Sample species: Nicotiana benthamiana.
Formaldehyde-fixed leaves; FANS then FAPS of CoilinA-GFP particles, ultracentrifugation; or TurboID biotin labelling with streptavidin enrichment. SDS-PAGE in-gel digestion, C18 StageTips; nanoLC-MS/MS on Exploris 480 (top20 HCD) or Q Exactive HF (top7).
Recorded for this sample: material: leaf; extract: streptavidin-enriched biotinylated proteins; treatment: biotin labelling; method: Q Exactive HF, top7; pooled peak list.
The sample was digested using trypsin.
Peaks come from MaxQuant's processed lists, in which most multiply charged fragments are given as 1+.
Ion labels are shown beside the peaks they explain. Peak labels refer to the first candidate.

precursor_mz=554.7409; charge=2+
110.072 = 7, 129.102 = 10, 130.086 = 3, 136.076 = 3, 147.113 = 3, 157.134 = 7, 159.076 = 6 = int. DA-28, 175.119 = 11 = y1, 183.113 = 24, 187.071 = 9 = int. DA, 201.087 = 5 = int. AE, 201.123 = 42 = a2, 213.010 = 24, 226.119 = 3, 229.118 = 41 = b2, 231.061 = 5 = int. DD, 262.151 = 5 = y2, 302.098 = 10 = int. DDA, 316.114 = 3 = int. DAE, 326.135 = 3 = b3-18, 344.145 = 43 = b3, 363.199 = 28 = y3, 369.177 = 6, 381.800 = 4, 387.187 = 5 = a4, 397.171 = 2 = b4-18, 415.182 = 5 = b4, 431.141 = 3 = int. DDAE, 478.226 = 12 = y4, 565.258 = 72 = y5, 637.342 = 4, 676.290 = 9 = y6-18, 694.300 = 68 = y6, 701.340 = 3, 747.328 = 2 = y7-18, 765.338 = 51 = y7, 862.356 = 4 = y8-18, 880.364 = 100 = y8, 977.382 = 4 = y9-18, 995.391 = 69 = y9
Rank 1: LDDAESDTSR, probability 99%
Modified residues: none
Chemical formula: C42H69N13O22
Intensity explained: 86%
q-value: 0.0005
Precursor neutral mass: 1107.467 Da